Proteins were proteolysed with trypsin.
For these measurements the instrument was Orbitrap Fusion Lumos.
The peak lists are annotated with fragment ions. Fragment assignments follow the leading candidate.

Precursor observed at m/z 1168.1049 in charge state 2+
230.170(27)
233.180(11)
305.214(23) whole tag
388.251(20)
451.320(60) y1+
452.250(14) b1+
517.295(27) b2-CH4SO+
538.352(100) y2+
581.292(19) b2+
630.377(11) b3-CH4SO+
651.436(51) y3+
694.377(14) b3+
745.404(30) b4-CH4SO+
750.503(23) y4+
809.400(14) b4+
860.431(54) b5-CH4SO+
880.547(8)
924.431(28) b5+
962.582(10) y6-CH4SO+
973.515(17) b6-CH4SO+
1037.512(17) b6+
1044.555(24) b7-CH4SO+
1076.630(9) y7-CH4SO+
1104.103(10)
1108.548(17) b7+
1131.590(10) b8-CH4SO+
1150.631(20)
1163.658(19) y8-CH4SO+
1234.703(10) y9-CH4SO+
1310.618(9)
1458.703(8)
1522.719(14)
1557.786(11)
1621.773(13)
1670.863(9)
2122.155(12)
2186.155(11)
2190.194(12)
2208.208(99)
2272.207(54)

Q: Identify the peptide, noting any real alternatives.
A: [TMTpro]-M[Oxidation]EIDDLASNM[Oxidation]EVISK[TMTpro] [0.99]

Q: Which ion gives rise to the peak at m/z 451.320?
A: For m/z 451.320, the assignment is y1+: the last residue (K), charge 1+.

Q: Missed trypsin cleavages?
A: None.

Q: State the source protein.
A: Myosin-1 (Myh1, Q5SX40), residues 1233 to 1247.

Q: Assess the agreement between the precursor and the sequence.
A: We calculate m/z 1168.1045, so the error is +0.4 ppm.